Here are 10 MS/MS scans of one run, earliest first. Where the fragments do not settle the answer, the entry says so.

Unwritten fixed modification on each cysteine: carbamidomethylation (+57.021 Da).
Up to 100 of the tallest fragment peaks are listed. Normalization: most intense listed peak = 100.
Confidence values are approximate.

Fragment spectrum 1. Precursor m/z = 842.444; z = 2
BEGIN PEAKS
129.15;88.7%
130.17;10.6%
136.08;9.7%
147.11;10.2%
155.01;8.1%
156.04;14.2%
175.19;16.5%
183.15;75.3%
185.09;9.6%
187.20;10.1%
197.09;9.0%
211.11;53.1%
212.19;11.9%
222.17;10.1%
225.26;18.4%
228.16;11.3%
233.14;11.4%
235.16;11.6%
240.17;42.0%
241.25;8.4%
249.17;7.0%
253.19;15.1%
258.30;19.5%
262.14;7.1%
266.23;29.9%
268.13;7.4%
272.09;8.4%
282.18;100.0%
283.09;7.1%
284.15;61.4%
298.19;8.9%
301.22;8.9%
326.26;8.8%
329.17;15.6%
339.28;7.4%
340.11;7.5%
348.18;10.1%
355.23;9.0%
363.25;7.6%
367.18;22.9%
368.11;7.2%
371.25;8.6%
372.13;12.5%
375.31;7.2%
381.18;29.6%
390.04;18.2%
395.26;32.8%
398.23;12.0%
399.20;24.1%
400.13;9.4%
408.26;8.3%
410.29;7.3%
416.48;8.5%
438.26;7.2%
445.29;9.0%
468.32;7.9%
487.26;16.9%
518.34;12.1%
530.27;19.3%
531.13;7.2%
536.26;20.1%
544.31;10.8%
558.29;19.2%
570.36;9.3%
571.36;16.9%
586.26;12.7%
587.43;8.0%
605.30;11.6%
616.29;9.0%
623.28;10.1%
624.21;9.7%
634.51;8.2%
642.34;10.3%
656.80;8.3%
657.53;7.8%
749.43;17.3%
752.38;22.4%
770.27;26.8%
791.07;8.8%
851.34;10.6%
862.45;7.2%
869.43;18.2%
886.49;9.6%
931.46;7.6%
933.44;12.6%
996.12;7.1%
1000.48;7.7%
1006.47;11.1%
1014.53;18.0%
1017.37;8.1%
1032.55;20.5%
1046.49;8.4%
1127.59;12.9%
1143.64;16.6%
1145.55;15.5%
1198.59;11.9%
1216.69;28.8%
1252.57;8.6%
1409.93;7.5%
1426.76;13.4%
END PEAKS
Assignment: EKPLALYVFSHN[Deamidated]HK
Match confidence: 0.98
Protein: Aldehyde dehydrogenase family 3 member A2 (ALDH3A2, P51648)
Organism: Homo sapiens
Precursor neutral mass: 1682.873 Da
Labelled peaks:
129.15: y1-H2O
284.15: y2
240.17: b2-H2O
266.23: y2-H2O
381.18: y3-H2O
1216.69: y10
770.27: y6
399.20: y3
752.38: y6-H2O
1032.55: y8
536.26: y4
869.43: y7
1014.53: y8-H2O
1145.55: y9
1426.76: y12
1127.59: y9-H2O
518.34: y4-H2O
1198.59: y10-H2O
605.30: y5-H2O
147.11: y1
623.28: y5
136.08: immonium Y
355.23: b3
468.32: b4

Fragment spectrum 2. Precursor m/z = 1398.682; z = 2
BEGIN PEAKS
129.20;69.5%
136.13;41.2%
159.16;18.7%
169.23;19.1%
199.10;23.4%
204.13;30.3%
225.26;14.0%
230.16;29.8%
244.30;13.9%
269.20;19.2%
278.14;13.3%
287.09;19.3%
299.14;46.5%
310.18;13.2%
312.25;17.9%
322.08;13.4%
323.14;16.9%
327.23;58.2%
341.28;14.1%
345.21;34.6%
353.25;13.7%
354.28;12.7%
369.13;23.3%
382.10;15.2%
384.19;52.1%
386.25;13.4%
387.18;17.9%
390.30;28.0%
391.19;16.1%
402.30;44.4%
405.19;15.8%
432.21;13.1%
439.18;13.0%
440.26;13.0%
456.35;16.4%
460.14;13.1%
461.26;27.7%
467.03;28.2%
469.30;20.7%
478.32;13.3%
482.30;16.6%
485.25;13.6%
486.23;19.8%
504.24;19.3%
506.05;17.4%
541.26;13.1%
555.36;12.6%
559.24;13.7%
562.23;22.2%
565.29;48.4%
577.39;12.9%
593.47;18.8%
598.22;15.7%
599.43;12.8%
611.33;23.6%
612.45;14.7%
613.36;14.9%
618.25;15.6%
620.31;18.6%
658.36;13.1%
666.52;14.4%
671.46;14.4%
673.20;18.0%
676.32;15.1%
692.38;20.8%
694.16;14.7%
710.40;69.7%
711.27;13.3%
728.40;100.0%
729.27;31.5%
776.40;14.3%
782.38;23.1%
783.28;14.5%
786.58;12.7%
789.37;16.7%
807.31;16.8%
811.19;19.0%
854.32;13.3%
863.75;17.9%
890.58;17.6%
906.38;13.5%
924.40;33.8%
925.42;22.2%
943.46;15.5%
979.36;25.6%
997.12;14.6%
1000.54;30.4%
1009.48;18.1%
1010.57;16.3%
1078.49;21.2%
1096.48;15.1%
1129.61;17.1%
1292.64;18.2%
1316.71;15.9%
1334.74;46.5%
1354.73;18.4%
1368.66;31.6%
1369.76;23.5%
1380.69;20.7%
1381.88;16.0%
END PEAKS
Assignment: YYGTKDPVPGYSVPAAEHSTITAWGK selected as M+1
Match confidence: 0.99
Protein: Nicotinamide phosphoribosyltransferase (NAMPT, P43490)
Organism: Homo sapiens
Precursor neutral mass: 2795.349 Da (M+1 peak)
Labelled peaks:
728.40: b6
710.40: b6-H2O
129.20: y1-H2O
327.23: b2
384.19: b3
299.14: a2
924.40: b8
1368.66: y13
729.27: b6 isotope
1000.54: y9
204.13: y2
390.30: y3
461.26: y4
1369.76: y13 isotope
562.23: y5
925.42: b8 isotope
1078.49: b10
159.16: immonium W
1129.61: y10
807.31: b7-H2O
613.36: b5
776.40: y7
485.25: b4
906.38: b8-H2O
658.36: y6-NH3

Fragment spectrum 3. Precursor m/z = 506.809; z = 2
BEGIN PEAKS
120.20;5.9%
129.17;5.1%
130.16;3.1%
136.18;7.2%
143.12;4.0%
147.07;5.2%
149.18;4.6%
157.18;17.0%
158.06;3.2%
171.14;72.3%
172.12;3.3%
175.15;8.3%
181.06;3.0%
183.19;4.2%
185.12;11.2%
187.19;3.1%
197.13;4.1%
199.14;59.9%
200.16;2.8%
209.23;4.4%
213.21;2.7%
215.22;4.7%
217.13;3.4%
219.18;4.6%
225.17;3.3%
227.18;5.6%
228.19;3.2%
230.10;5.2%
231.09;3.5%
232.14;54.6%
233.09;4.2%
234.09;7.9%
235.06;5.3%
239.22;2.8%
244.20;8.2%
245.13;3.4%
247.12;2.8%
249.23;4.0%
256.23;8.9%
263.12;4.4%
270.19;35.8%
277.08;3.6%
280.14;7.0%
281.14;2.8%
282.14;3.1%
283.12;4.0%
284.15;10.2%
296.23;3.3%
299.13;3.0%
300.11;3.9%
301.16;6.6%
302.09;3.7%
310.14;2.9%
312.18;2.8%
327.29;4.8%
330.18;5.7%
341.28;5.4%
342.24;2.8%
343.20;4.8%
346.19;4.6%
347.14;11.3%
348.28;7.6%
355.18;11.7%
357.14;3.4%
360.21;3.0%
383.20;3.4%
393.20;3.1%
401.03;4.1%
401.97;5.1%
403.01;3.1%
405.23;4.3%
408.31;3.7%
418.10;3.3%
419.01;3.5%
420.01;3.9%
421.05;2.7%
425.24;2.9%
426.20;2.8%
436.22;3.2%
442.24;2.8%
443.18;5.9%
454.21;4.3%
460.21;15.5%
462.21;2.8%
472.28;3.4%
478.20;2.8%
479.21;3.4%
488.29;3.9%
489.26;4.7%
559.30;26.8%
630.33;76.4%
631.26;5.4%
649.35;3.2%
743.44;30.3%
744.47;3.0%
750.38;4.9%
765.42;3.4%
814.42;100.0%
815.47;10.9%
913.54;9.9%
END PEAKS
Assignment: VVAIAVLDGR
Match confidence: 0.99
Protein: Lethal(2) giant larvae protein homolog 1 (LLGL1, Q15334)
Organism: Homo sapiens
Precursor neutral mass: 1011.603 Da
Labelled peaks:
814.42: y8
630.33: y6
171.14: a2
199.14: b2
232.14: y2
270.19: b3
743.44: y7
559.30: y5
157.18: y1-H2O
460.21: y4
355.18: a4
347.14: y3
815.47: y8 isotope
913.54: y9
175.15: y1
443.18: y4-NH3
330.18: y3-NH3
631.26: y6 isotope
454.21: b5
383.20: b4
181.06: b2-H2O
744.47: y7 isotope
442.24: y4-H2O

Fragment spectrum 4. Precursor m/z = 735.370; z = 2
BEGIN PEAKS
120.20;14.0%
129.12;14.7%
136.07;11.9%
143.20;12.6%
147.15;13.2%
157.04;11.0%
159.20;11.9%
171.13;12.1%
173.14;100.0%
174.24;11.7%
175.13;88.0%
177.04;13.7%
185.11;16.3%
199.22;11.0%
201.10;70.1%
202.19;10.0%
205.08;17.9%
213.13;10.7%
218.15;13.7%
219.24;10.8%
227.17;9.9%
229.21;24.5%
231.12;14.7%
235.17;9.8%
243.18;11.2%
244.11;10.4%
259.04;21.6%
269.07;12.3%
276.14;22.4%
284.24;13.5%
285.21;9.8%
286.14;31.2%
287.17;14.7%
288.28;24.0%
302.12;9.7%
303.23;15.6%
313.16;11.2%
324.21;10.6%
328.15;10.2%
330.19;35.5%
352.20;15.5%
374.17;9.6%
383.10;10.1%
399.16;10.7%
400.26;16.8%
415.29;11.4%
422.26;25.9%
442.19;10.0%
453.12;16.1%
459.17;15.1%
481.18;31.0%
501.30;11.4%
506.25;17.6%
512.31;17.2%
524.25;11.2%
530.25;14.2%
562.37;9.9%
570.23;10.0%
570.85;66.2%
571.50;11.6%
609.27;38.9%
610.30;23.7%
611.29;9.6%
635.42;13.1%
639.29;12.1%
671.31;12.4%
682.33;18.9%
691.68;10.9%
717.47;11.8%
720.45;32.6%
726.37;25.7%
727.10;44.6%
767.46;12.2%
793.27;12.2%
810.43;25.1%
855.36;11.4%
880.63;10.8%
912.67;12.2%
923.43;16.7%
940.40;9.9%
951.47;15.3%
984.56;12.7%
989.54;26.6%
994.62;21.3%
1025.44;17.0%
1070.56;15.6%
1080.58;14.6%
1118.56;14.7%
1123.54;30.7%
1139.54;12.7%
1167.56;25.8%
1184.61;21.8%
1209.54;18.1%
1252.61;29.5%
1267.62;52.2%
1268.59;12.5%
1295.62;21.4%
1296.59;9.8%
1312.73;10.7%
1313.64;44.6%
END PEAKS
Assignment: SLEEAIQFINQR and a sodium ion in place of a proton (+21.982 Da), position not fixed by the fragments
Match confidence: 0.90
Protein: Aldehyde dehydrogenase, dimeric NADP-preferring (ALDH3A1, P30838)
Organism: Homo sapiens
Precursor neutral mass: 1468.725 Da
Labelled peaks:
173.14: a2
175.13: y1
201.10: b2
286.14: y2-NH3
481.18: b4
1252.61: y10-NH3
989.54: y8
1167.56: b10
726.37: p-H2O++
1295.62: b11
512.31: y4-H2O
923.43: b8-NH3
453.12: a4
303.23: y2
352.20: b3
1118.56: y9
530.25: y4
120.20: immonium F
635.42: y10++
793.27: b7
524.25: a5
399.16: y3-H2O
324.21: a3
940.40: b8
1296.59: b11 isotope

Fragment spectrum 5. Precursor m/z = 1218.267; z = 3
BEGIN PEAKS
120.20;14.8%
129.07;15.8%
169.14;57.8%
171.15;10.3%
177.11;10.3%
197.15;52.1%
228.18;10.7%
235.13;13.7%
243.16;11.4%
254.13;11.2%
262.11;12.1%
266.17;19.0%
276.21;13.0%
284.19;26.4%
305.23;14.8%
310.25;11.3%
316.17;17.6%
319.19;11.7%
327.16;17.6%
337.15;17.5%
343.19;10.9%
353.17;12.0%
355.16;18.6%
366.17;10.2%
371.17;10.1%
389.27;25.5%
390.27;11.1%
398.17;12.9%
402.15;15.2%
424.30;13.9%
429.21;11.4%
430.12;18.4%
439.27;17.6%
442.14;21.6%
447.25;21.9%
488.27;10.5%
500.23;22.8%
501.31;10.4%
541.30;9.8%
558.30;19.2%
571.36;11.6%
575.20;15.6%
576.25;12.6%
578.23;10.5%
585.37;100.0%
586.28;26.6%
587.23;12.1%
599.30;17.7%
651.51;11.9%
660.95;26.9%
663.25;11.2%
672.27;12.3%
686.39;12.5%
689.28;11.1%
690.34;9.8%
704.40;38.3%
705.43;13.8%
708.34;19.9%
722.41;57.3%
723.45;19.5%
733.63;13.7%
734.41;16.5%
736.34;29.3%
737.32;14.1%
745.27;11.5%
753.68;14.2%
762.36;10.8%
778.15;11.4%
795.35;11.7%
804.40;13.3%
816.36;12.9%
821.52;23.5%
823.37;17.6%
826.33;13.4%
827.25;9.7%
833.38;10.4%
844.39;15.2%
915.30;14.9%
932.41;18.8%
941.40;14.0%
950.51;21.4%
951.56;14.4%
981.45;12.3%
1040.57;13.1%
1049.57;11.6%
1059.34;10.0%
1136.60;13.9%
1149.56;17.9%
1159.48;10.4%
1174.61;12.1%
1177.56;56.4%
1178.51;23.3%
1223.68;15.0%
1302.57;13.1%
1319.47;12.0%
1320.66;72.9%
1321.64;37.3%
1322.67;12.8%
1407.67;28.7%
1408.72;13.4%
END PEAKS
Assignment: GAGFNQNN[Deamidated]GAGSENFGLGVVPVSASPSSVEVHPVLEK
Match confidence: 0.80
Runners-up: GAGFNQN[Deamidated]NGAGSENFGLGVVPVSASPSSVEVHPVLEK [0.10]
Protein: YTH domain-containing family protein 3 (YTHDF3, Q7Z739)
Organism: Homo sapiens
Precursor neutral mass: 3651.779 Da
Labelled peaks, taking the likeliest candidate:
585.37: y5
1320.66: y12
722.41: y6
704.40: y13++ or y6-H2O
1321.64: y12 isotope
1407.67: y13 or b30-H2O++
586.28: y5 isotope
389.27: y3
821.52: y7
447.25: b5
950.51: y8
723.45: y6 isotope
932.41: b10
129.07: b2
575.20: b6
1223.68: y11
120.20: immonium F
951.56: y8 isotope
1136.60: y10
1302.57: b28++ or b14-NH3
276.21: y2
672.27: b7-NH3
1319.47: b14
1049.57: y9
429.21: b5-H2O
689.28: b7
488.27: y4

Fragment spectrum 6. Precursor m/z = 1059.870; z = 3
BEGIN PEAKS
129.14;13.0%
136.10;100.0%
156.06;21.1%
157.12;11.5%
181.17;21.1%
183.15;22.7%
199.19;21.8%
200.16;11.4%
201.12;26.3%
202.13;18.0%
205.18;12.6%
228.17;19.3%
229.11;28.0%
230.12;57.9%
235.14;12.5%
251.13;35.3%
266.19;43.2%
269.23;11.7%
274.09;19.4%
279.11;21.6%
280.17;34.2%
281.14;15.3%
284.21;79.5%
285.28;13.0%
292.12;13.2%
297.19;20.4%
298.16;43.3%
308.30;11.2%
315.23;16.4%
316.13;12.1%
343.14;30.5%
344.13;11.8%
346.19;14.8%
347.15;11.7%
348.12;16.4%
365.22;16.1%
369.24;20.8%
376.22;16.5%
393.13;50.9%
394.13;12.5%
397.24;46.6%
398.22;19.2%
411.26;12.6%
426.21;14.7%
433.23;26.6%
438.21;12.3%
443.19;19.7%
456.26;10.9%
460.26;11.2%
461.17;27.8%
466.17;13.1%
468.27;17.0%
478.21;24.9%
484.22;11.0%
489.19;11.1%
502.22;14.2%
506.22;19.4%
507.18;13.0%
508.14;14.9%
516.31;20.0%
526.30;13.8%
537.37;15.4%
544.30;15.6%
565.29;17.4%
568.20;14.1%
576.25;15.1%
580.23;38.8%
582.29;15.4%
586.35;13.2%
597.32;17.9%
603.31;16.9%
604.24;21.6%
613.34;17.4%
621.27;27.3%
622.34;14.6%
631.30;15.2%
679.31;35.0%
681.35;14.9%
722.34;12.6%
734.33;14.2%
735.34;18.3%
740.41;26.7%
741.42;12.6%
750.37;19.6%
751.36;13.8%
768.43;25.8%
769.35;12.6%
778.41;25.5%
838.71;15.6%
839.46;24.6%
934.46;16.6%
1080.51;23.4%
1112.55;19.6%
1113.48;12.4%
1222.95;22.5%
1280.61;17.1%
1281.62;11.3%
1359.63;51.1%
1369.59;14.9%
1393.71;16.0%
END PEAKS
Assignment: LDYN[Deamidated]NIPTVVFSHPPIGTVGLTEDEAIHK
Match confidence: 0.35
Runners-up: LDYNN[Deamidated]IPTVVFSHPPIGTVGLTEDEAIHK [0.35]
Precursor neutral mass: 3176.588 Da
Labelled peaks, taking the likeliest candidate:
136.10: immonium Y
284.21: y2
397.24: y3
266.19: y2-H2O
229.11: b2
621.27: b5
201.12: a2
1222.95: y23++
604.24: b5-NH3
1112.55: y10
597.32: y5
468.27: y4
603.31: b5-H2O
1393.71: y26++
1369.59: y13
622.34: b5 isotope
734.33: b6
129.14: y1-H2O
1113.48: y10 isotope
489.19: b4-H2O or y14-H2O+++

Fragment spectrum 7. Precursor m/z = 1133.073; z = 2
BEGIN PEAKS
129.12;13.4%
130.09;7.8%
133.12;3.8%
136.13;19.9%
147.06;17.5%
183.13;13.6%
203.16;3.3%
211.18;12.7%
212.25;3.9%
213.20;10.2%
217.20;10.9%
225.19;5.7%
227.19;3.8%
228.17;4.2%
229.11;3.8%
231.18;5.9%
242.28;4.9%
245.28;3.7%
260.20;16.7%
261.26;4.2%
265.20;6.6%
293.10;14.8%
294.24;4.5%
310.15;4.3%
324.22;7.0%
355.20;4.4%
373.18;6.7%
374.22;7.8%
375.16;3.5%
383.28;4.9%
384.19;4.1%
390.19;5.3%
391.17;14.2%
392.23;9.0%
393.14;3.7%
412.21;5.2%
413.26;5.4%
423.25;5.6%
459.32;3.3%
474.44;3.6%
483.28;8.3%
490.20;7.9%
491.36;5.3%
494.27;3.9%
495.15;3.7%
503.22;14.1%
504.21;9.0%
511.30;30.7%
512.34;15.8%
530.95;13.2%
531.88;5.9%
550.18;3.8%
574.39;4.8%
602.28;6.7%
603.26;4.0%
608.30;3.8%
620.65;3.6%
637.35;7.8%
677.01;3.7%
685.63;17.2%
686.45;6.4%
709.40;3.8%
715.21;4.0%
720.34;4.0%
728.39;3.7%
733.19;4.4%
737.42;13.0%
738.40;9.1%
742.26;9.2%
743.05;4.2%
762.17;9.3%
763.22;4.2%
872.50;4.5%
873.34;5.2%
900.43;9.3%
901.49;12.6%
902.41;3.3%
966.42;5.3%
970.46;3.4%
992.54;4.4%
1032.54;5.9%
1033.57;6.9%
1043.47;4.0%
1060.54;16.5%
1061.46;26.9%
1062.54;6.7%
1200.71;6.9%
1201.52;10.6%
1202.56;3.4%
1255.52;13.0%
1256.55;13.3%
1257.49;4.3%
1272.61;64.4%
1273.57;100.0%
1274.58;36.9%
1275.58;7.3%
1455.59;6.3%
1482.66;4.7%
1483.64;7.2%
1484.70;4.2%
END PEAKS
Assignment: RLLQPEYCPDPLYEVMLK selected as M+1
Match confidence: 0.98
Protein: Hepatocyte growth factor receptor (MET, P08581)
Organism: Homo sapiens
Precursor neutral mass: 2264.131 Da (M+1 peak)
Labelled peaks:
1272.61: b10
511.30: b4
136.13: immonium Y
147.06: y1
260.20: y2
1060.54: b8
391.17: y3
129.12: a1 or y1-H2O
1255.52: b10-NH3
737.42: b6
900.43: b7
483.28: a4
490.20: y4
374.22: y3-NH3
373.18: y3-H2O
602.28: y5-NH3
1032.54: a8
383.28: b3
1482.66: b12
872.50: a7
992.54: y8
355.20: a3
720.34: b6-NH3
1043.47: b8-NH3
494.27: b4-NH3
709.40: a6
608.30: b5

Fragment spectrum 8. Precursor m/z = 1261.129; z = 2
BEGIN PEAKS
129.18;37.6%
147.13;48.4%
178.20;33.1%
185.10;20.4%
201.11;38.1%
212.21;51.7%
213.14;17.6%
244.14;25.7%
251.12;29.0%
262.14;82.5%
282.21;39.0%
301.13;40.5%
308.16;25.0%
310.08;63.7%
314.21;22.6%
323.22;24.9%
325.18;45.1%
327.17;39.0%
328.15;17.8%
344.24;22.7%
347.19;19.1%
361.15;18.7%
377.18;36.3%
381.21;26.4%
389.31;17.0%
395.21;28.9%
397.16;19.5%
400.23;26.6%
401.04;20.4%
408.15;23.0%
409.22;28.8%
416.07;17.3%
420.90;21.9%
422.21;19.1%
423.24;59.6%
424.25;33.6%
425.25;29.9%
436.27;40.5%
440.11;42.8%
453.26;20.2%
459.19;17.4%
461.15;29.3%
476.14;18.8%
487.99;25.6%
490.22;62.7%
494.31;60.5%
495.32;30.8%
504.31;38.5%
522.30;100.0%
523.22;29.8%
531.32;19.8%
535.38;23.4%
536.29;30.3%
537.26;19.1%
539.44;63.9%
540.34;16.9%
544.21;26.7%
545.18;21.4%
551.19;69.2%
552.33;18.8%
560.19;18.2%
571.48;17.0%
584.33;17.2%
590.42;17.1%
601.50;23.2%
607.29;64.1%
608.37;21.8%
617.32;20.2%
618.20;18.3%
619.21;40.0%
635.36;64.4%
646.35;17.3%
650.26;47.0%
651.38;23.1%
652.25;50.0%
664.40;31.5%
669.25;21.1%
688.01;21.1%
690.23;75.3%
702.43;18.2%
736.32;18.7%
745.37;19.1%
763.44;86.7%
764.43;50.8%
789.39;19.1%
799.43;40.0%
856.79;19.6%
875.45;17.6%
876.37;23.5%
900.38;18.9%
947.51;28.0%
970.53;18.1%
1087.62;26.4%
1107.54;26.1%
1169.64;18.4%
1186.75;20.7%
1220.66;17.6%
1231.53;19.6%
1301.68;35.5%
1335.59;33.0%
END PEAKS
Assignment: IVN[Deamidated]GHLQPNLVDLCASVAELDDK
Match confidence: 0.95
Protein: Nuclear pore complex protein Nup93 (NUP93, Q8N1F7)
Organism: Homo sapiens
Precursor neutral mass: 2520.243 Da
Labelled peaks:
522.30: b5
763.44: b7
262.14: y2
690.23: y6
635.36: b6
310.08: b3-H2O
490.22: y4
494.31: a5
764.43: b7 isotope
147.13: y1
619.21: y5
504.31: b5-H2O
129.18: y1-H2O
377.18: y3
1301.68: b12
1335.59: y12
523.22: b5 isotope
947.51: y9
1087.62: b10
1107.54: y10
244.14: y2-H2O
876.37: y8
1186.75: b11
185.10: a2
617.32: b6-H2O
745.37: b7-H2O
789.39: y7
1169.64: b11-NH3
328.15: b3
213.14: b2
1220.66: y11

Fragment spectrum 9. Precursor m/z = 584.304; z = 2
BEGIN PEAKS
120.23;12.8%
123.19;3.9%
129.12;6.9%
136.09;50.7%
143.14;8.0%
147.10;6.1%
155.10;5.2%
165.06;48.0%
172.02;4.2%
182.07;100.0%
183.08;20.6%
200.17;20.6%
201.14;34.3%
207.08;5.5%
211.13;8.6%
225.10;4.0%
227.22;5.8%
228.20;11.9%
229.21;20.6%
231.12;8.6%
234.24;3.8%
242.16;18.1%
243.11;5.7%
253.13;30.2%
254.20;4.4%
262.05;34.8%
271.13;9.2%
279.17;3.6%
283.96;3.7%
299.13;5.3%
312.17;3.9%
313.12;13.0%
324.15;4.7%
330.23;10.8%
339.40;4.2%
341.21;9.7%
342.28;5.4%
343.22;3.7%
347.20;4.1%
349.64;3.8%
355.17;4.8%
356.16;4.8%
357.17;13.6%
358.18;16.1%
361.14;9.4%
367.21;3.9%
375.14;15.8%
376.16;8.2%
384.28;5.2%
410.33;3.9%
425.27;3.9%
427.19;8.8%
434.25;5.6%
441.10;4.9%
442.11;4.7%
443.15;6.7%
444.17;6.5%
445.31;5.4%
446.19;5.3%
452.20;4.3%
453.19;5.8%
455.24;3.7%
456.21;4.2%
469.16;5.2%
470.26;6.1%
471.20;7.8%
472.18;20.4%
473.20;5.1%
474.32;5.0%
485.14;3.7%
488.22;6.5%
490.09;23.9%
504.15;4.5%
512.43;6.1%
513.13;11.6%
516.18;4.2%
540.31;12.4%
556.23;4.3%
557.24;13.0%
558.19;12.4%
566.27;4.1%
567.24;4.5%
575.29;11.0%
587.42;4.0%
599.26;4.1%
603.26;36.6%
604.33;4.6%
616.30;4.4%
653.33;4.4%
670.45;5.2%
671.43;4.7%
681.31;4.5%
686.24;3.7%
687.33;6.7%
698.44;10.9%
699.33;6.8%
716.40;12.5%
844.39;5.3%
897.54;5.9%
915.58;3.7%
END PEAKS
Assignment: EVFNILQAAY
Match confidence: 0.99
Protein: Hepatocyte growth factor receptor (MET, P08581)
Organism: Homo sapiens
Precursor neutral mass: 1166.593 Da
Labelled peaks:
182.07: y1
136.09: immonium Y
165.06: y1-NH3
603.26: b5
201.14: a2
253.13: y2
490.09: b4
229.21: b2
472.18: b4-H2O
358.18: b3-H2O
716.40: b6
698.44: b6-H2O
211.13: b2-H2O
376.16: b3
897.54: b8-H2O
844.39: b7
324.15: y3
604.33: b5 isotope
452.20: y4
915.58: b8

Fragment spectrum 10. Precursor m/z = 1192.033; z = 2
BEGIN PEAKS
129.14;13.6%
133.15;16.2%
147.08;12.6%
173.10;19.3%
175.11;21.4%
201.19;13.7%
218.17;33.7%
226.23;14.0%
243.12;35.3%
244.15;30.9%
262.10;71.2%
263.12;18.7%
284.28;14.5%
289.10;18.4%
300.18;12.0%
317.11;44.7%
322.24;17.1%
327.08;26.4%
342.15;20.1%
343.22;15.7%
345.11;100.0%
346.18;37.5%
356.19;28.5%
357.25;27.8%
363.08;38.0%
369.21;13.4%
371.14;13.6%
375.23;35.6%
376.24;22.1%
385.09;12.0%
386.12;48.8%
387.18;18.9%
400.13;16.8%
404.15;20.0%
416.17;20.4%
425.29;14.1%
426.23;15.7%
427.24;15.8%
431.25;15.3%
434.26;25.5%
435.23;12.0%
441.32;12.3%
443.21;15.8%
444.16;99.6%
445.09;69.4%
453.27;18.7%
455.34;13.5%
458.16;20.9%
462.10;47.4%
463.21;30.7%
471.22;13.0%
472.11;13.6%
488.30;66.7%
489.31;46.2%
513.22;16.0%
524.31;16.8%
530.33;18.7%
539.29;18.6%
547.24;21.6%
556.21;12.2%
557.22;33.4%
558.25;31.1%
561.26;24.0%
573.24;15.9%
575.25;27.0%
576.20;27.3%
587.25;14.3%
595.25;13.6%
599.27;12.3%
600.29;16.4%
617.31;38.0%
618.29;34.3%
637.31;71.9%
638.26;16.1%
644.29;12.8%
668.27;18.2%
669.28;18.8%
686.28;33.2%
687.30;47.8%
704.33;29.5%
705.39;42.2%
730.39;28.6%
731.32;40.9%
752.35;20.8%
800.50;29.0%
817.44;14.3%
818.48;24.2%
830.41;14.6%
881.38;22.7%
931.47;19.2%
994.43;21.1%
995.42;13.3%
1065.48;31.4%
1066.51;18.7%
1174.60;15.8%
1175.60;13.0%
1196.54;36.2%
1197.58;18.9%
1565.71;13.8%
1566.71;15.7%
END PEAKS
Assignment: CGVSIGEDGPSQMALEDLAMFR
Match confidence: 0.99
Protein: Transketolase (TKT, P29401)
Organism: Homo sapiens
Precursor neutral mass: 2382.051 Da
Labelled peaks:
637.31: y5
386.12: b4-H2O
317.11: b3
1196.54: y10
218.17: b2
1065.48: y9
881.38: y7
175.11: y1
994.43: y8
752.35: y6
404.15: b4
1197.58: y10 isotope
1066.51: y9 isotope
453.27: y3
289.10: a3
322.24: y2
524.31: y4
638.26: y5 isotope
1566.71: y14 isotope
1565.71: y14
995.42: y8 isotope
556.21: b6-H2O

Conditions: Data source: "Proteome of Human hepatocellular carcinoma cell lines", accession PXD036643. Derived from Homo sapiens. Sample details: run type: fraction series; strain: HCCLM3; material: cultured cells; health: hepatocellular carcinoma; medium: DMEM with 10% fetal bovine serum; extract: whole-cell lysate tryptic peptides, high-pH reversed-phase fractionated; fraction: 5. Protease used: trypsin. Spectra were acquired by HCD fragmentation; the instrument was Q Exactive HF. Fragment tolerance: 0.5 m/z.